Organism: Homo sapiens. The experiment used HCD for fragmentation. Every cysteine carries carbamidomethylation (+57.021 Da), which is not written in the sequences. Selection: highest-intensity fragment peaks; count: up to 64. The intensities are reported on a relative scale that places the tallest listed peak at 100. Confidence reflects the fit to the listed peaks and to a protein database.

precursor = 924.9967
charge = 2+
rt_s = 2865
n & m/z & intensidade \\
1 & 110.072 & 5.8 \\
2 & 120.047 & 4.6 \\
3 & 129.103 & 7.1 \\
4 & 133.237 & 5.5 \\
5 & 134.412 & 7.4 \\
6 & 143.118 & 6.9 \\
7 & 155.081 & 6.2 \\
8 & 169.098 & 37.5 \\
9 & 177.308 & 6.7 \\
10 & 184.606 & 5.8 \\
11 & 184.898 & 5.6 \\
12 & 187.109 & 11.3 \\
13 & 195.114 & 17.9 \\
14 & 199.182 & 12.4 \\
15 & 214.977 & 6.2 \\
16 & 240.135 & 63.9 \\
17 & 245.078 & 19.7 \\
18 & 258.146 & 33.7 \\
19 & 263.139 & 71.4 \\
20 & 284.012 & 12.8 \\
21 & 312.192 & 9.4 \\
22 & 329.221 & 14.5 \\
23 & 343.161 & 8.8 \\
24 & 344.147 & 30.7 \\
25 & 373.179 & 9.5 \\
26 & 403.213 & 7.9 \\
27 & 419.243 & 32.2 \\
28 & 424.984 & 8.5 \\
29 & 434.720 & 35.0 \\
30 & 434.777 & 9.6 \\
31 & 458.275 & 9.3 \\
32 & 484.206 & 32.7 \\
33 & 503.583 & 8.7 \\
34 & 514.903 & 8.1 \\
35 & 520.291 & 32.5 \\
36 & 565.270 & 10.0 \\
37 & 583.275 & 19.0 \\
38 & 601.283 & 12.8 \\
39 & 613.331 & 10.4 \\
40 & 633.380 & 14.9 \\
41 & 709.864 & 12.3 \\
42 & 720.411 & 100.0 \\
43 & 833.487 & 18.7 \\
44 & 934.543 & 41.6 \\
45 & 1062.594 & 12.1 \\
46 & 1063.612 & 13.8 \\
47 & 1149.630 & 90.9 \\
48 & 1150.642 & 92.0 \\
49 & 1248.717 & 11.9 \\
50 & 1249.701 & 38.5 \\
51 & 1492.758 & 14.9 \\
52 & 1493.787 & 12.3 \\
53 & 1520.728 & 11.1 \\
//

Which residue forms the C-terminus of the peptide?
F, that is, phenylalanine.

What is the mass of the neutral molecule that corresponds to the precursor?
Applying (m/z − 1.00728) × 2 yields 1847.979 Da.

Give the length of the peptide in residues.
It contains 17 residues.

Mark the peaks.
263.139 -> y2 | 419.243 -> y3 | 520.291 -> y4 | 633.380 -> y5 | 720.411 -> y6 | 833.487 -> y7 | 934.543 -> y8 | 1062.594 -> y9 | 1149.630 -> y10 | 1248.717 -> y11 | 1492.758 -> y13 | 187.109 -> b2 | 258.146 -> b3 | 601.283 -> b6 | 169.098 -> b2-H2O | 240.135 -> b3-H2O | 583.275 -> b6-H2O | 245.078 -> internal-DQ(deam) | 344.147 -> internal-VDQ(deam) | 458.275 -> internal-SLTR | 1150.642 -> y10 isotope

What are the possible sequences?
VSAVDQ(deam)VSQTISLTRPF [0.99]

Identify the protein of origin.
Enhancer of mRNA-decapping protein 3 (EDC3, Q96F86), residues 25 to 41.

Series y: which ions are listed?
y2, y3, y4, y5, y6, y7, y8, y9, y10, y11 and y13.

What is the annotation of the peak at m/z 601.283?
You are looking at b6 at m/z 601.283, which corresponds to the first 6 residues (VSAVDQ), charge 1+.